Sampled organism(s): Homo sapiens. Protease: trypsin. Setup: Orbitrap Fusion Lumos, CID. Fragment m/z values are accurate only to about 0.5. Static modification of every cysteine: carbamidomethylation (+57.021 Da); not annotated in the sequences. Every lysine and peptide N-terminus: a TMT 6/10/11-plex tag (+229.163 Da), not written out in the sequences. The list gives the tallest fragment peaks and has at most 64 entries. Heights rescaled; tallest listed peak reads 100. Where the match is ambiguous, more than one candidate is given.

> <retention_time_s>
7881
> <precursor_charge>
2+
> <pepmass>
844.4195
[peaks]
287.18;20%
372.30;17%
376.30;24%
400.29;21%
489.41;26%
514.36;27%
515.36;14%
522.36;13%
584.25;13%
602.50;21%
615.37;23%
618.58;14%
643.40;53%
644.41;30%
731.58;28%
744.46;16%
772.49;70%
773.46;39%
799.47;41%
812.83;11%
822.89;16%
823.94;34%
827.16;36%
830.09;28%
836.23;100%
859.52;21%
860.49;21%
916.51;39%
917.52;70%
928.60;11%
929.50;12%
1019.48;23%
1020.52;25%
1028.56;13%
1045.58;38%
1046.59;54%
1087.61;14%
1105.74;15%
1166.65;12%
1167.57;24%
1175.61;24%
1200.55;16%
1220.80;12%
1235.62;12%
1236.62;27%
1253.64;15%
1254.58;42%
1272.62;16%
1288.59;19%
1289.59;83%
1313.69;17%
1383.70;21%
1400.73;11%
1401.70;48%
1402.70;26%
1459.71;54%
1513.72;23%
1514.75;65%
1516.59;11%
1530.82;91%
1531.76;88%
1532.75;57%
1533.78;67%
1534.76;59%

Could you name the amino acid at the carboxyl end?
Arginine, written R.

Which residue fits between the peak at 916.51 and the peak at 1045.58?
That is a gap of 129.07, so it matches glutamate (E) (residue mass 129.04).

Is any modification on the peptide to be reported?
No, there is none to report.

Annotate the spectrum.
522.36 y4
916.51 y7
1045.58 y8
1288.59 y10
1401.70 y11
287.18 b1
400.29 b2
514.36 b3
643.40 b4
772.49 b5
859.52 b6
1019.48 b7
1166.65 b8
1253.64 b9
1400.73 b10
1513.72 b11
1028.56 y8-17
1235.62 b9-18
1236.62 b9-17
372.30 a2
615.37 a4
744.46 a5
1383.70 b10-17 or y11-18
773.46 b5 iso1
1402.70 y11 iso1

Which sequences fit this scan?
GINEESCFSFLR, probability 99%

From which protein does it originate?
Chromatin-remodeling ATPase INO80 (INO80, Q9ULG1), residues 881 to 892.

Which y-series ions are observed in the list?
y4, y7, y8, y10 and y11.

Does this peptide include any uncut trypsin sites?
No, none.